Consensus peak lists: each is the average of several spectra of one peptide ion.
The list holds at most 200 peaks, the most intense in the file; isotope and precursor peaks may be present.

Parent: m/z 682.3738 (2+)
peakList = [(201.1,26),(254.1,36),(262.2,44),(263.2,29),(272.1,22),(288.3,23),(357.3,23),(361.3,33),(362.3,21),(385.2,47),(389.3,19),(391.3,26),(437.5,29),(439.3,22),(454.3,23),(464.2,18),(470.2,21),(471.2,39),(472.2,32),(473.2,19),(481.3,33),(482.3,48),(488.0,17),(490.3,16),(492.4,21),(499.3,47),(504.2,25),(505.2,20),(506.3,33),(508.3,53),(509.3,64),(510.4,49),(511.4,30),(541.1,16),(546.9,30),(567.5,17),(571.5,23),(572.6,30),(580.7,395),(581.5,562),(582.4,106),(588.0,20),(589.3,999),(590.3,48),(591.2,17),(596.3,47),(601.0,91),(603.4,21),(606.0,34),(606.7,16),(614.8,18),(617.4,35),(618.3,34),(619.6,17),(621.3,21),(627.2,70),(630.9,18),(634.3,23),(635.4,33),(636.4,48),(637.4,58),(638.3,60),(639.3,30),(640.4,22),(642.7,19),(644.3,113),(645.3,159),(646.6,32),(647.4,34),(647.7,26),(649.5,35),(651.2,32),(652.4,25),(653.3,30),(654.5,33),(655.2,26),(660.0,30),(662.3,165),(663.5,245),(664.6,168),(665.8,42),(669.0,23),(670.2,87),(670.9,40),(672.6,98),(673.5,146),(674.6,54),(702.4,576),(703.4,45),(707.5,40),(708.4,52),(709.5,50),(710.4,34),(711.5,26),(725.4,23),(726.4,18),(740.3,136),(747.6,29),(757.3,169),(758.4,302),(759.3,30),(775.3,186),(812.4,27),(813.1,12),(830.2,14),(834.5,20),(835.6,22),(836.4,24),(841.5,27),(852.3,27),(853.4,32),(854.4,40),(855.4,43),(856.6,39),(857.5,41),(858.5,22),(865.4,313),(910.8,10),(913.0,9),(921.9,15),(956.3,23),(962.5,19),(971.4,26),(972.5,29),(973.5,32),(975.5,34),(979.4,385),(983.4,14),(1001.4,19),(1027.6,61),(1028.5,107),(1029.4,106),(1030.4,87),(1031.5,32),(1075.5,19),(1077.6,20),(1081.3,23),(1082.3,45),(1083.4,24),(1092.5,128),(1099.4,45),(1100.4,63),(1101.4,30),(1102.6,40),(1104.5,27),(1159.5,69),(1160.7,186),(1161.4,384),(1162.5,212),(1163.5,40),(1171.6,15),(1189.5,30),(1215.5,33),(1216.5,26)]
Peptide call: ATVLNYLPTCIR
Conf.: high
Alternative assignments: none
PTMs: none
Molecular formula: C61H102N16O17S
Bond coverage: 7 of 11
Species: Rattus norvegicus
Residues whose order the peaks leave open: A1-V3, P8-T9, C10-I11
Explained peaks:
y5+ 589.3
y6+ 702.4
y7+ 865.4
y8+ 979.4
y9+ 1092.5
b3+ 272.1
b4+ 385.2
b5+ 499.3
b6+ 662.3
b7+ 775.3
b9+ 973.5
b11+ 1189.5
b3-H2O+ 254.1
b5-NH3+ 482.3
b6-H2O+ 644.3
b6-NH3+ 645.3
b7-H2O+ 757.3
b7-NH3+ 758.4
b8-H2O+ 854.4
b8-NH3+ 855.4
a5+ 471.2
p-H2O++ 673.5
y5+ iso1 590.3
y6+ iso1 703.4
b7-NH3+ iso1 759.3

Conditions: Sample source (organism): Rattus norvegicus. Fragmented using CID. Expect fragment mass errors of up to 0.5 m/z.